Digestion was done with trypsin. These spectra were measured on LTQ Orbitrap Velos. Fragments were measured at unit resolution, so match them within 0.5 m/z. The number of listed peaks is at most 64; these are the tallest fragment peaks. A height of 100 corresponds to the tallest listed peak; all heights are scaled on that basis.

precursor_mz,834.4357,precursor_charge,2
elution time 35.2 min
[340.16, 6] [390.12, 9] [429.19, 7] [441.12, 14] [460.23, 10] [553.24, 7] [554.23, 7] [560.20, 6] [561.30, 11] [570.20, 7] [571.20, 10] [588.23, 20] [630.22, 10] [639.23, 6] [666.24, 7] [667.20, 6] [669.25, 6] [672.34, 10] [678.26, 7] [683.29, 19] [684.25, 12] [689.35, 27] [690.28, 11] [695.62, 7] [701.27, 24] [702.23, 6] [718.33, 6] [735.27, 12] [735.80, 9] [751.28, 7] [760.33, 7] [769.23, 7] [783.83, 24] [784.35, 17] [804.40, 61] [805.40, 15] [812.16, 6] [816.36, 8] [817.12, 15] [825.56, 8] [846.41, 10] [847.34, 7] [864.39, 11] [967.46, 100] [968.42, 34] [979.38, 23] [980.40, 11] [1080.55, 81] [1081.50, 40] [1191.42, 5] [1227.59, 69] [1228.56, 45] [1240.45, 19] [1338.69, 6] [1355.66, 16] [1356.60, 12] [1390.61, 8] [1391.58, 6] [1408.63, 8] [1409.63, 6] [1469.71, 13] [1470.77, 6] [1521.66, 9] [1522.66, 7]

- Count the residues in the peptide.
  Number of residues: 14.

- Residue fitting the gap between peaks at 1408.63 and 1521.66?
  Peak-to-peak difference 113.03; matches leucine or isoleucine (L/I), residue mass 113.08.

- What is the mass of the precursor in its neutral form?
  Result 1666.857 Da; calc: (m/z − 1.00728) × 2.

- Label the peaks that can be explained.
  460.23 -> y(4) | 561.30 -> y(5) +T | 689.35 -> y(6) +Q | 804.40 -> y(7) +D | 967.46 -> y(8) +Y | 1080.55 -> y(9) +L | 1227.59 -> y(10) +F | 1355.66 -> y(11) +Q | 678.26 -> y(11)++ | 1469.71 -> y(12) +N | 735.27 -> y(12)++ | 783.83 -> y(13)++ +P | 441.12 -> b(4) | 588.23 -> b(5) +F | 701.27 -> b(6) +L | 864.39 -> b(7) +Y | 979.38 -> b(8) +D | 1408.63 -> b(12) | 1521.66 -> b(13) +I | 672.34 -> y(6)-NH3 | 1338.69 -> y(11)-NH3 | 669.25 -> y(11)-H2O++ | 570.20 -> b(5)-H2O | 571.20 -> b(5)-NH3 | 683.29 -> b(6)-H2O | 846.41 -> b(7)-H2O | 1191.42 -> b(10)-NH3 | 1390.61 -> b(12)-H2O | 560.20 -> a(5) | 825.56 -> parent-H2O++ | 690.28 -> y(6) 13C | 702.23 -> b(6) 13C | 805.40 -> y(7) 13C | 968.42 -> y(8) 13C | 980.40 -> b(8) 13C | 1081.50 -> y(9) 13C | 1228.56 -> y(10) 13C | 1356.60 -> y(11) 13C | 1409.63 -> b(12) 13C | 1470.77 -> y(12) 13C | 1522.66 -> b(13) 13C

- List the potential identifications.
  TPNQFLYDQTSIIK
Est. probability: 0.99
Other candidates: none

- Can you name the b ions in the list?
  b4, b5, b6, b7, b8, b12 and b13.

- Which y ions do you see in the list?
  y4, y5, y6, y7, y8, y9, y10, y11, y12 and y13.

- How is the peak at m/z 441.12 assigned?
  That peak, m/z 441.12, is b(4): the first 4 residues (TPNQ), charge 1+.